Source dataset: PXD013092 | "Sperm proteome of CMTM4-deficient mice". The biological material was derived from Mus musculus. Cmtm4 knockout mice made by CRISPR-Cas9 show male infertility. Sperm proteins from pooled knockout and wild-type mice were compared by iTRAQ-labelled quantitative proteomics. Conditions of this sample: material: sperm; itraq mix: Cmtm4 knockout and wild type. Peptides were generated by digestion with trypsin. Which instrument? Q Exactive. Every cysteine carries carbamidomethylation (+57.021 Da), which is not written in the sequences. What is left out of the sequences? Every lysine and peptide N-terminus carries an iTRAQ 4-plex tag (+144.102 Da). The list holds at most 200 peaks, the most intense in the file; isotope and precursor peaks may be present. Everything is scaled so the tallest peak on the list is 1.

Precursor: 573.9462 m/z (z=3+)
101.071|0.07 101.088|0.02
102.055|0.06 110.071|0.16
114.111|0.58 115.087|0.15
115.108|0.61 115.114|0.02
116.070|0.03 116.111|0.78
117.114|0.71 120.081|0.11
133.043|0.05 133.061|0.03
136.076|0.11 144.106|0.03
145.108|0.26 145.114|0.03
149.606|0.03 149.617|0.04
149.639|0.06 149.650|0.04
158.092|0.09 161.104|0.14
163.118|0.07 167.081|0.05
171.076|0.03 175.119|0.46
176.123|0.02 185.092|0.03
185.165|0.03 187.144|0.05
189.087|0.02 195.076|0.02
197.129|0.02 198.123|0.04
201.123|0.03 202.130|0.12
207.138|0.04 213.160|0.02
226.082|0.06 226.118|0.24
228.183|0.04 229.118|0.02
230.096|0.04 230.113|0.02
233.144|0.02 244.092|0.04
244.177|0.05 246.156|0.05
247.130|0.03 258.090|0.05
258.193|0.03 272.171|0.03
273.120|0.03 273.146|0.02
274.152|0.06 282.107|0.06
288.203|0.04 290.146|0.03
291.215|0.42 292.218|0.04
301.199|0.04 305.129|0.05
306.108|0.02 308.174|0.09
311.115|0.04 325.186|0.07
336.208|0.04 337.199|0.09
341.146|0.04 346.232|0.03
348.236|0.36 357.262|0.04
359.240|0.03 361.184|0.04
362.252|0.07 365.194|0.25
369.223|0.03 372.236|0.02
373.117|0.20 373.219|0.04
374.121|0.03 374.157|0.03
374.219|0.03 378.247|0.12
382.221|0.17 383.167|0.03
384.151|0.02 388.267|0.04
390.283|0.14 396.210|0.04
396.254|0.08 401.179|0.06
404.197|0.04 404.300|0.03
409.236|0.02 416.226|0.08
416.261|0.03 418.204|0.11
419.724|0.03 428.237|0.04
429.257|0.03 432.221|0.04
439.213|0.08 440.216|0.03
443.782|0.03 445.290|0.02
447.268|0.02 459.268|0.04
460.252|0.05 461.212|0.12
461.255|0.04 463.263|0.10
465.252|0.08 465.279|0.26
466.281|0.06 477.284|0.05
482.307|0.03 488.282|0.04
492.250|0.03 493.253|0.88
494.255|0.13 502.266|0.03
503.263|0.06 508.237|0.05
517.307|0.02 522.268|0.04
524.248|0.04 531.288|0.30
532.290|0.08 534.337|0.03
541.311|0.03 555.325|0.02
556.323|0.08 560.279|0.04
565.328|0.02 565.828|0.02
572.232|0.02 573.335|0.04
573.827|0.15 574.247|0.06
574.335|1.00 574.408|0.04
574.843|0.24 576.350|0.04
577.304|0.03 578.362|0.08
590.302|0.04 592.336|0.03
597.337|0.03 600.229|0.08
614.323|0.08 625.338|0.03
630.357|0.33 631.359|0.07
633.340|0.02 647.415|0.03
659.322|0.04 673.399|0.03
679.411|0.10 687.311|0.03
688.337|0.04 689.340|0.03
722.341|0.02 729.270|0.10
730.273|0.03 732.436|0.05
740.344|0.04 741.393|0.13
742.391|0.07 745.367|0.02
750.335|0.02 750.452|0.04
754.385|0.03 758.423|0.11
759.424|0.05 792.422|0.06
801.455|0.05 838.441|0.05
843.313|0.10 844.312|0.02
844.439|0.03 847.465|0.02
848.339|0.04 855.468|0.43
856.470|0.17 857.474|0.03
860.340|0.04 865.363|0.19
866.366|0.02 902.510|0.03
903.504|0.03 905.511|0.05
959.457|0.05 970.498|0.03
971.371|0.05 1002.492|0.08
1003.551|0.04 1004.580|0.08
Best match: GYQPCDPQVIQDR, probability 0.99
PTMs: only the fixed ones; Formula: C70[13C]3H114N21[15N]O24S; Monoisotopic mass: 1718.8168 Da; Mass error: -0.0 ppm; Intensity explained: 45%; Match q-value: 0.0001; Protein's organism: Mus musculus; Observed mass: 1718.817 Da
Labelled peaks: 493.253 [b3], 116.111 [reporter], 117.114 [reporter], 115.108 [reporter], 114.111 [reporter], 175.119 [y1], 855.468 [y7], 630.357 [y5], 531.288 [y4], 145.108 [whole tag], 365.194 [b2], 373.117 [int(PCD)], 865.363 [b6], 856.470 [y7 M+1], 494.255 [b3 M+1], 741.393 [y6-17], 202.130 [b1], 136.076 [Imm-Y], 418.204 [y3], 337.199 [a2], 158.092 [y1-17], 532.290 [y4 M+1], 325.186 [int(PQV)], 101.071 [Imm-Q], 631.359 [y5 M+1], 742.391 [y6-17 M+1], 401.179 [y3-17], 133.043 [Imm-C(cam)], 838.441 [y7-17], 590.302 [b4], 428.237 [y7(2+)], 848.339 [b6-17], 341.146 [int(DPQ)], 419.724 [y7-17(2+)], 857.474 [y7 M+2], 290.146 [y2], 374.121 [int(PCD) M+1], 970.498 [y8], 440.216 [int(DPQV)], 273.120 [y2-17], 115.114 [reporter], 750.335 [b5], 866.366 [b6 M+1], 722.341 [a5], 176.123 [y1 M+1]